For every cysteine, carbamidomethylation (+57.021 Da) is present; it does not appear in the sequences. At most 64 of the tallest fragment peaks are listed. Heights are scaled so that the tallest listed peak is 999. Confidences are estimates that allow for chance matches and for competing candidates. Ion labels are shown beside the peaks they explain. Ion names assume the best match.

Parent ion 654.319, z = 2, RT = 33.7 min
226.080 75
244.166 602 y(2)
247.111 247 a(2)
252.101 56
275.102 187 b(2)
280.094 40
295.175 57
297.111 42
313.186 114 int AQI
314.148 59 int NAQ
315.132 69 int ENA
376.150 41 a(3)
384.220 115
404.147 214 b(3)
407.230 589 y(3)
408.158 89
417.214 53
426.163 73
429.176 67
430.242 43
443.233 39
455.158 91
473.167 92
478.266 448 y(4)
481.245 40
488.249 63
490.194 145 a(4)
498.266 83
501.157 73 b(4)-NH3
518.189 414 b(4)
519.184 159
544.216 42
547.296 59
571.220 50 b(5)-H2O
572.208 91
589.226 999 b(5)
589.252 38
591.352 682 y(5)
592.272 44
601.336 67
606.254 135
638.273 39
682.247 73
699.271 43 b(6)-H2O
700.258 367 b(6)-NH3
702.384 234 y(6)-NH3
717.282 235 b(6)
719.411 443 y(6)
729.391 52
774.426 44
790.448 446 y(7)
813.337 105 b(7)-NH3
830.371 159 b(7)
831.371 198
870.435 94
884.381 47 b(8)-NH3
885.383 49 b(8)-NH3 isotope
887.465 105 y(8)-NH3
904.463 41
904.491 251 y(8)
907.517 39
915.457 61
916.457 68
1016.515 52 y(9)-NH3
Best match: [Glu->pyro-Glu]-EYENAQIAYPK
Probability: 0.75
Lower-ranked matches: something else, probability 0.25

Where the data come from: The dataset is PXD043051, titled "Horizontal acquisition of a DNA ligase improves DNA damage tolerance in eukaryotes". The sample was taken from Adineta vaga. Proteins were cut into peptides with trypsin. Which instrument? timsTOF Pro.